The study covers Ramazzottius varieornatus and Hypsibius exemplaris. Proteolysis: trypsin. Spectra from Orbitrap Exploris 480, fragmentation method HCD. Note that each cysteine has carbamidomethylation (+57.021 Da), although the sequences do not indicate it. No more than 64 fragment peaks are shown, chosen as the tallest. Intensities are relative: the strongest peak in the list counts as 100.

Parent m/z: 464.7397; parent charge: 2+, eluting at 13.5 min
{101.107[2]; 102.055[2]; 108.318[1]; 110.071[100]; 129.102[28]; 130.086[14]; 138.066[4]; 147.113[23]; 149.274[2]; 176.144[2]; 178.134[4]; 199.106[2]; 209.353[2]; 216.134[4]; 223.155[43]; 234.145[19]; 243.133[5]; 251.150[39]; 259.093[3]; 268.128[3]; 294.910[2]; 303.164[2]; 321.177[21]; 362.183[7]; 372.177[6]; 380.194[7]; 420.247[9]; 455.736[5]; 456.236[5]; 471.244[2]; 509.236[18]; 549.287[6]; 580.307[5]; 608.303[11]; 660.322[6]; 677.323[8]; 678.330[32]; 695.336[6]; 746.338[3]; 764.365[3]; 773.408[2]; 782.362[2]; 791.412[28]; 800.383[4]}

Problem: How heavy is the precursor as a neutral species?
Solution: A neutral mass of 927.465 Da follows from (m/z − 1.00728) × 2.

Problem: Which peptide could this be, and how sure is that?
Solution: HLEEVSSK, confident

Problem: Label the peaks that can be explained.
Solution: {"Imm-K": 101.107, "Imm-E": 102.055, "Imm-H": 110.071, "y1-H2O": 129.102, "y1-NH3": 130.086, "y1": 147.113, "y2-H2O": 216.134, "a2": 223.155, "y2": 234.145, "LE internal": 243.133, "b2": 251.150, "EE internal": 259.093, "y3-H2O": 303.164, "y3": 321.177, "b3-H2O": 362.183, "LEE internal": 372.177, "b3": 380.194, "y4": 420.247, "precursor-H2O²⁺": 455.736, "precursor-H2O²⁺ isotope": 456.236, "LEEV internal": 471.244, "b4": 509.236, "y5": 549.287, "a5": 580.307, "b5": 608.303, "y6-H2O": 660.322, "b6-H2O": 677.323, "y6": 678.330, "b6": 695.336, "y7-H2O": 773.408, "b7": 782.362, "y7": 791.412}

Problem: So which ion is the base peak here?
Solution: m/z 110.071 represents Imm-H, namely the immonium ion of histidine.